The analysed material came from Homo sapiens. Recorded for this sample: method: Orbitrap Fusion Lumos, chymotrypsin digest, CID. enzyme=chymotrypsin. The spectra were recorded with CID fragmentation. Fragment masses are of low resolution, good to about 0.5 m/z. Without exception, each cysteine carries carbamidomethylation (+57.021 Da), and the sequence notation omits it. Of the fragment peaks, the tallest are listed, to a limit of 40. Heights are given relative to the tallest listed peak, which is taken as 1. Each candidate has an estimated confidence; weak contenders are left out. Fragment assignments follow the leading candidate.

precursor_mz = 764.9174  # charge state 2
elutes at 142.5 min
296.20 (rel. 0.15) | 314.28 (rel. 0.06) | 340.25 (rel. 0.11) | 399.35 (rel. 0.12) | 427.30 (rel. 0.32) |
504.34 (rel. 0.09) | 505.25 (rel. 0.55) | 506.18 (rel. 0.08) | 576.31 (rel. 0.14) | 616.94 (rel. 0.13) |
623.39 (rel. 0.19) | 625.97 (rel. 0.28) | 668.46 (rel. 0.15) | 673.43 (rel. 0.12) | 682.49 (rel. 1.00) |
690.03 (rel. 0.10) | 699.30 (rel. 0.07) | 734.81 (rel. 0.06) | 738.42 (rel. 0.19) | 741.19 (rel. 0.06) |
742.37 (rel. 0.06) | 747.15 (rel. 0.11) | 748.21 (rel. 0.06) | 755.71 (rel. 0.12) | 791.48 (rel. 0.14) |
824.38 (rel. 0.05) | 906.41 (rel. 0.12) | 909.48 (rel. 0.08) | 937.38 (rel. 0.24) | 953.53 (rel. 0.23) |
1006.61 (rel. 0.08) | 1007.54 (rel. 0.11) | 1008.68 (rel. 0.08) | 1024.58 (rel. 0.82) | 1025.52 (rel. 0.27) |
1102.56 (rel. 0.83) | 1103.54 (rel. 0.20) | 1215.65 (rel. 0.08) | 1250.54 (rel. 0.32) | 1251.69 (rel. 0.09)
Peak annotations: 296.20 b3-H2O+; 314.28 b3+; 399.35 a4+; 427.30 b4+; 505.25 y4+; 506.18 y4+ 13C; 576.31 y5+; 623.39 b6+; 738.42 b7+; 791.48 y7+; 906.41 y8+; 953.53 b9+; 1006.61 b10-H2O+; 1007.54 b10-NH3+; 1008.68 b10-NH3+ 13C; 1024.58 b10+; 1025.52 b10+ 13C; 1102.56 y10+; 1103.54 y10+ 13C; 1215.65 y11+; 1250.54 b12+; 1251.69 b12+ 13C
Peptide call: VTILPVDSQAPEIF (very strong)
Calculated monoisotopic mass: 1527.8185 Da | Mass error: +1.2 ppm | Explained intensity: 64% | Bonds covered: 7 of 13 | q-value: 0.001 | Protein match: FRAS1-related extracellular matrix protein 2 (FREM2, Q5SZK8) | Protein positions: 1057-1070 | Protein's organism: Homo sapiens | Order taken from the database: V1-I3, P5-V6, S8-Q9, P11-E12, I13-F14